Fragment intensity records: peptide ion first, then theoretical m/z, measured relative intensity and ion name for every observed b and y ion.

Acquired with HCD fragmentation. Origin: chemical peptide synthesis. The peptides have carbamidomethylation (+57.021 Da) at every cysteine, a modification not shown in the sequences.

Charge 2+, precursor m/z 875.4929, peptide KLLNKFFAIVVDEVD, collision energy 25
    134.045 <30> [y1]
    233.113 <120> [y2]
    242.186 <30> [b2]
    355.270 <40> [b3]
    362.156 <40> [y3]
    469.313 <20> [b4]
    477.183 <60> [y4]
    481.795 <10> [b8++]
    538.337 <70> [b9++]
    576.251 <110> [y5]
    587.871 <250> [b10++]
    597.408 <60> [b5]
    637.405 <220> [b11++]
    675.320 <110> [y6]
    694.919 <390> [b12++]
    744.477 <50> [b6]
    759.440 <999> [b13++]
    788.404 <30> [y7]
    808.974 <490> [b14++]
    859.441 <10> [y8]
    891.545 <60> [b7]
    962.582 <100> [b8]
    1075.666 <300> [b9]
    1153.578 <20> [y10]
    1174.735 <280> [b10]
    1273.803 <170> [b11]
    1388.830 <50> [b12]
    1508.800 <10> [y13]
    1517.873 <50> [b13]

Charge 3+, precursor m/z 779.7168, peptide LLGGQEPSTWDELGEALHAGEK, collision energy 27
    147.113 <41> [y1]
    227.175 <350> [b2]
    276.155 <21> [y2]
    284.197 <62> [b3]
    333.177 <93> [y3]
    341.218 <21> [b4]
    363.201 <10> [y7++]
    404.214 <144> [y4]
    456.233 <62> [y9++]
    469.277 <51> [b5]
    512.775 <51> [y10++]
    541.273 <165> [y5]
    577.296 <21> [y11++]
    598.320 <144> [b6]
    634.810 <31> [y12++]
    654.357 <93> [y6]
    725.394 <144> [y7]
    727.849 <41> [y13++]
    778.373 <51> [y14++]
    782.404 <21> [b8]
    821.889 <62> [y15++]
    854.437 <72> [y8]
    870.415 <999> [y16++]
    883.452 <41> [b9]
    911.458 <484> [y9]
    934.937 <165> [y17++]
    998.966 <31> [y18++]
    1024.542 <144> [y10]
    1027.477 <113> [y19++]
    1055.987 <793> [y20++]
    1069.531 <21> [b10]
    1112.529 <51> [y21++]
    1153.585 <93> [y11]
    1184.558 <21> [b11]
    1268.612 <134> [y12]
    1313.601 <51> [b12]
    1454.691 <51> [y13]
    1555.739 <21> [y14]
    1642.771 <21> [y15]
    1739.823 <62> [y16]

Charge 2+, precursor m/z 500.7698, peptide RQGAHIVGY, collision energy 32
    182.081 <90> [y1]
    239.103 <110> [y2]
    275.646 <959> [b5++]
    332.188 <490> [b6++]
    338.171 <50> [y3]
    381.722 <120> [b7++]
    410.233 <70> [b8++]
    413.226 <110> [b4]
    550.284 <999> [b5]
    663.369 <200> [b6]
    762.437 <30> [b7]
    819.458 <10> [b8]

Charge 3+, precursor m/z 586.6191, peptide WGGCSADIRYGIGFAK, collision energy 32
    147.113 <210> [y1]
    183.113 <10> [y3++]
    218.150 <160> [y2]
    244.108 <70> [b2]
    301.130 <40> [b3]
    365.218 <40> [y3]
    422.240 <90> [y4]
    456.259 <30> [y8++]
    512.801 <879> [y9++]
    535.324 <20> [y5]
    570.314 <50> [y10++]
    592.345 <30> [y6]
    605.833 <100> [y11++]
    649.349 <230> [y12++]
    729.364 <180> [y13++]
    734.256 <20> [b7]
    755.409 <50> [y7]
    757.875 <350> [y14++]
    786.385 <999> [y15++]
    911.510 <30> [y8]
    1024.594 <90> [y9]
    1139.621 <30> [y10]
    1210.658 <20> [y11]
    1297.690 <40> [y12]

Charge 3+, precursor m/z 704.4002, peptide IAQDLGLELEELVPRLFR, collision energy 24
    185.128 <200> [b2]
    313.187 <110> [b3]
    344.716 <20> [y5++]
    394.250 <40> [y6++]
    428.214 <150> [b4]
    450.793 <10> [y7++]
    515.314 <30> [y8++]
    541.298 <110> [b5]
    579.835 <50> [y9++]
    598.320 <30> [b6]
    636.377 <120> [y10++]
    700.898 <260> [y11++]
    711.404 <20> [b7]
    757.440 <160> [y12++]
    785.951 <999> [y13++]
    842.493 <270> [y14++]
    900.007 <519> [y15++]
    964.036 <380> [y16++]
    999.555 <240> [y17++]

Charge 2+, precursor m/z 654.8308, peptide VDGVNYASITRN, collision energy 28
    133.061 <80> [y1]
    215.103 <150> [b2]
    272.124 <500> [b3]
    289.162 <90> [y2]
    371.193 <150> [b4]
    390.210 <210> [y3]
    469.738 <20> [y8++]
    485.235 <120> [b5]
    503.294 <120> [y4]
    519.272 <30> [y9++]
    547.783 <110> [y10++]
    588.804 <190> [b11++]
    590.326 <559> [y5]
    605.297 <60> [y11++]
    648.299 <70> [b6]
    661.363 <789> [y6]
    719.336 <30> [b7]
    824.426 <789> [y7]
    938.469 <999> [y8]
    1037.537 <50> [y9]
    1094.559 <150> [y10]
    1176.601 <20> [b11]
    1209.586 <70> [y11]

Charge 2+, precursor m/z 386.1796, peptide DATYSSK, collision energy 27
    147.113 <180> [y1]
    187.071 <400> [b2]
    234.145 <190> [y2]
    288.119 <50> [b3]
    293.148 <50> [y5++]
    321.177 <470> [y3]
    484.240 <460> [y4]
    585.288 <999> [y5]
    656.325 <50> [y6]

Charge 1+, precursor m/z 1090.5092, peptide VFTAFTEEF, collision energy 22
    166.086 <20> [y1]
    247.144 <30> [b2]
    295.129 <60> [y2]
    348.192 <80> [b3]
    419.229 <320> [b4]
    424.171 <60> [y3]
    525.219 <170> [y4]
    566.297 <559> [b5]
    667.345 <380> [b6]
    672.288 <430> [y5]
    743.325 <160> [y6]
    796.388 <629> [b7]
    844.372 <230> [y7]
    925.430 <999> [b8]
    991.441 <20> [y8]

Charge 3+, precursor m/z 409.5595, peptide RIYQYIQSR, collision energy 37
    175.119 <999> [y1]
    262.151 <200> [y2]
    270.192 <190> [b2]
    390.210 <669> [y3]
    433.256 <390> [b3]
    503.294 <350> [y4]
    561.314 <509> [b4]
    666.357 <150> [y5]
    724.378 <100> [b5]

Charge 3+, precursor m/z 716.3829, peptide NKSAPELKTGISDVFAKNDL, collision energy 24
    243.145 <333> [b2]
    401.214 <333> [b4]
    704.378 <166> [y13++]
    707.372 <666> [y6]
    740.394 <166> [b7]
    873.967 <999> [y16++]
    909.486 <333> [y17++]
    953.002 <833> [y18++]
    1008.500 <333> [y9]

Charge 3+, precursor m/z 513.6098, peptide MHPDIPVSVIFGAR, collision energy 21
    175.119 <20> [y1]
    225.627 <40> [y4++]
    246.156 <30> [y2]
    269.107 <80> [b2]
    282.169 <170> [y5++]
    303.178 <370> [y3]
    331.703 <70> [y6++]
    346.165 <450> [b6++]
    375.219 <60> [y7++]
    395.699 <60> [b7++]
    439.215 <170> [b8++]
    450.246 <999> [y4]
    473.279 <70> [y9++]
    481.186 <10> [b4]
    488.750 <160> [b9++]
    545.292 <150> [b10++]
    563.330 <719> [y5]
    594.270 <410> [b5]
    618.826 <30> [b11++]
    635.861 <40> [y12++]
    662.398 <150> [y6]
    691.323 <40> [b6]
    749.430 <480> [y7]
    790.392 <190> [b7]
    848.499 <40> [y8]
    877.424 <180> [b8]
    945.552 <20> [y9]
    976.492 <330> [b9]
    1089.576 <50> [b10]

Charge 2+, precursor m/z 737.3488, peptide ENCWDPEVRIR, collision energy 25
    175.119 <130> [y1]
    288.203 <30> [y2]
    385.238 <999> [y6++]
    404.123 <100> [b3]
    543.373 <110> [y4]
    615.806 <20> [y9++]
    672.828 <220> [y10++]
    705.230 <340> [b5]
    769.468 <929> [y6]
    1299.579 <30> [b10]

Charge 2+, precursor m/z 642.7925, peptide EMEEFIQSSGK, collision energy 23
    147.113 <50> [y1]
    204.134 <150> [y2]
    261.090 <280> [b2]
    291.166 <200> [y3]
    310.174 <10> [y6++]
    378.198 <649> [y4]
    383.708 <30> [y7++]
    390.133 <110> [b3]
    448.230 <30> [y8++]
    506.257 <999> [y5]
    512.751 <130> [y9++]
    519.176 <100> [b4]
    578.271 <100> [y10++]
    619.341 <899> [y6]
    666.244 <90> [b5]
    766.409 <949> [y7]
    779.328 <50> [b6]
    895.452 <589> [y8]
    907.387 <30> [b7]
    1024.495 <699> [y9]

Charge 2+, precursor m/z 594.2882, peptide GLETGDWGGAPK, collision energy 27
    147.113 <40> [y1]
    171.113 <709> [b2]
    244.166 <400> [y2]
    300.155 <200> [b3]
    315.203 <50> [y3]
    372.224 <70> [y4]
    394.190 <20> [y8++]
    401.203 <120> [b4]
    429.246 <330> [y5]
    444.714 <30> [y9++]
    458.225 <20> [b5]
    509.235 <90> [y10++]
    565.777 <679> [y11++]
    573.251 <10> [b6]
    615.325 <310> [y6]
    730.352 <160> [y7]
    759.331 <10> [b7]
    787.373 <699> [y8]
    888.421 <999> [y9]
    944.411 <40> [b10]
    1017.464 <519> [y10]